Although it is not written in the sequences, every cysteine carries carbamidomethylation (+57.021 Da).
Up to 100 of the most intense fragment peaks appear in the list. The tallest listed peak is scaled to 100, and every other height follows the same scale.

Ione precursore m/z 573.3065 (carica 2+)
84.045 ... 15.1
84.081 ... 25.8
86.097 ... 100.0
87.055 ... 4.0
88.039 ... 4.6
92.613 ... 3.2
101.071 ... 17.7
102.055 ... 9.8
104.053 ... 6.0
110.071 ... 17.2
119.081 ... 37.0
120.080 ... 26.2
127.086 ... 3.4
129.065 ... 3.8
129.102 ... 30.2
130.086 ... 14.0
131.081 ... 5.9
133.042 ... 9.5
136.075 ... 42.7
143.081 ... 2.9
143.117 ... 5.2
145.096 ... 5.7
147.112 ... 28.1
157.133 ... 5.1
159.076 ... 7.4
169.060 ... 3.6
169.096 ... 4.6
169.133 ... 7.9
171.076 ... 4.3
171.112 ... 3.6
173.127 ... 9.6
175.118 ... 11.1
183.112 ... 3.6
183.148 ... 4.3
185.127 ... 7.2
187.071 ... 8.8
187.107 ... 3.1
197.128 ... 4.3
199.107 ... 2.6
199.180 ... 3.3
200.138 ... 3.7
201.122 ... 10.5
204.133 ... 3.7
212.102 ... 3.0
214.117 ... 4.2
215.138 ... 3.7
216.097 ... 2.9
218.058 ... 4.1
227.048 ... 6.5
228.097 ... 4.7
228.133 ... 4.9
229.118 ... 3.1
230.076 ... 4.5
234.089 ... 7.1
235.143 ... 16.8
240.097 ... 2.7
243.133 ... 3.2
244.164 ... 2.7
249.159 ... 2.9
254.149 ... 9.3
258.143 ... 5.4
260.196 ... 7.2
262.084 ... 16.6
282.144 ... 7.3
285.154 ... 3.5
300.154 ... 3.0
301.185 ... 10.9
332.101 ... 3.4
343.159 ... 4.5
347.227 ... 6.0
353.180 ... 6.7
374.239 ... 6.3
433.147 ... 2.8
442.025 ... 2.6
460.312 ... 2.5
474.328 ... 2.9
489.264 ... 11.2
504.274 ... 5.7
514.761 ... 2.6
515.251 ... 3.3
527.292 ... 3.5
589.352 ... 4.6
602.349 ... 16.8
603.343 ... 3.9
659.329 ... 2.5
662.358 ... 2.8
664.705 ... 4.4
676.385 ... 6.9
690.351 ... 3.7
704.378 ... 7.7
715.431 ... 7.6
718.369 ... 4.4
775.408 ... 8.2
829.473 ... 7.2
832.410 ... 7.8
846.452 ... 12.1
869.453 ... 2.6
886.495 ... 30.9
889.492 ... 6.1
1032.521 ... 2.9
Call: EGIAADELSLK (confident)
Modifications: none | Formula: C49H84N12O19 | Calculated mass: 1144.5976 Da | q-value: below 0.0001 | Measured neutral mass: 1144.598 Da | Stretches of unproven order: E1-G2
Labelled peaks: {"y1": 147.112, "y2": 260.196, "y3": 347.227, "y4": 460.312, "y5": 589.352, "y6": 704.378, "y7": 775.408, "y8": 846.452, "b2": 187.071, "b3": 300.154, "y1-H2O": 129.102, "y1-NH3": 130.086, "b2-H2O": 169.060, "b3-H2O": 282.144, "b4-H2O": 353.180, "a1": 102.055, "a2": 159.076, "immonium E-H2O": 84.045, "immonium K-NH3": 84.081, "immonium L/I": 86.097, "immonium D": 88.039}
Probably mixed in: TCGNILDNLK [z=2] - b2 262.084, y3 374.239, b4 433.147, y4 489.264, y5 602.349, y6 715.431, y7 829.473, y8 886.495

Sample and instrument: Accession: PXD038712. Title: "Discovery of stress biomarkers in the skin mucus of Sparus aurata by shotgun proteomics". Taxon: Sparus aurata. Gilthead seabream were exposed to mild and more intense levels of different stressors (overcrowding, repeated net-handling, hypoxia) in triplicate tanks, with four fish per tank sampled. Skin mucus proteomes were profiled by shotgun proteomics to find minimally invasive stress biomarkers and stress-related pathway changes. Proteins were digested with trypsin. Instrument for these spectra: Q Exactive.